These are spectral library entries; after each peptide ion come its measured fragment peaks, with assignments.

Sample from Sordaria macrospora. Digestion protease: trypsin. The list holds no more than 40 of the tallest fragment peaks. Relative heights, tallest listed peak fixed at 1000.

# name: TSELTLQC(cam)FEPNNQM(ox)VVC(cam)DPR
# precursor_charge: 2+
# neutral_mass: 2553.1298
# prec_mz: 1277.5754
| n | MZ | intensity | Ion |
| ---: | ---: | ---: | ---: |
| 1 | 175.112 | 52 |  |
| 2 | 215.139 | 25 | internal LT |
| 3 | 272.172 | 1000 | y2 |
| 4 | 300.118 | 54 | b3-H2O |
| 5 | 318.129 | 53 | b3 |
| 6 | 387.198 | 26 | y3 |
| 7 | 413.202 | 53 | b4-H2O |
| 8 | 431.214 | 44 | b4 |
| 9 | 496.239 | 88 |  |
| 10 | 514.251 | 115 | b5-H2O |
| 11 | 532.262 | 63 | b5 |
| 12 | 547.228 | 120 | y4 |
| 13 | 565.206 | 30 | internal QC(cam)FE |
| 14 | 609.325 | 59 |  |
| 15 | 627.335 | 94 | b6-H2O |
| 16 | 645.345 | 40 | b6 |
| 17 | 646.296 | 138 | y5 |
| 18 | 745.369 | 58 | y6 |
| 19 | 755.395 | 38 | b7-H2O |
| 20 | 799.383 | 27 |  |
| 21 | 892.398 | 41 | y7 |
| 22 | 933.423 | 28 | b8 |
| 23 | 1020.450 | 26 | y8 |
| 24 | 1074.434 | 119 |  |
| 25 | 1134.500 | 25 | y9 |
| 26 | 1281.600 | 279 | y11-CH4SO |
| 27 | 1345.601 | 491 | y11 |
| 28 | 1347.579 | 39 |  |
| 29 | 1410.637 | 44 | y12-CH4SO |
| 30 | 1474.639 | 98 | y12 |
| 31 | 1557.702 | 27 | y13-CH4SO |
| 32 | 1558.682 | 31 |  |
| 33 | 1621.696 | 41 | y13 |
| 34 | 1622.711 | 57 | y13 M+1 |
| 35 | 1717.750 | 27 |  |
| 36 | 1718.738 | 60 |  |
| 37 | 1781.753 | 43 | y14 |
| 38 | 1782.733 | 93 |  |
| 39 | 1845.769 | 40 |  |
| 40 | 1909.798 | 52 | y15 |
Reliability: almost certain